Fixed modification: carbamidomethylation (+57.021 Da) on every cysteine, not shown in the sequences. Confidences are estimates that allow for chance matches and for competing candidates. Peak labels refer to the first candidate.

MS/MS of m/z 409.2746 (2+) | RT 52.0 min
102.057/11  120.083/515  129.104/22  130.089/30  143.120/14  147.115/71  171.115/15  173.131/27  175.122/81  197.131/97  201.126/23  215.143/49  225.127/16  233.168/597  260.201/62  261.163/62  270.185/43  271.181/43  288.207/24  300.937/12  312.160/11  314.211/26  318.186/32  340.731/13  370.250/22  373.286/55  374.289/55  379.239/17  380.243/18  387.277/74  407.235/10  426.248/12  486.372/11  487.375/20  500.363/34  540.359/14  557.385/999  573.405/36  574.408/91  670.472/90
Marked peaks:
175.122 → y1
288.207 → y2
387.277 → y3
500.363 → y4
557.385 → y5
670.472 → y6
261.163 → b2
318.186 → b3
271.181 → y2-NH3
370.250 → y3-NH3
540.359 → y5-NH3
233.168 → a2
143.120 → IG-CO internal
171.115 → IG internal
270.185 → GIV internal
120.083 → imm F
Peptide call: FIGIVIR
Chance of being right: 0.99
Mods: none; Molecular formula: C40H68N10O8; Calculated monoisotopic mass: 816.5222 Da; Bond coverage: 6 of 6

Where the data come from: Sample details: material: bacterial cells; medium: meat simulation medium; time: exponential growth phase. Proteolysis: trypsin. Mass spectrometer: Q Exactive HF-X. Fragmentation method: HCD.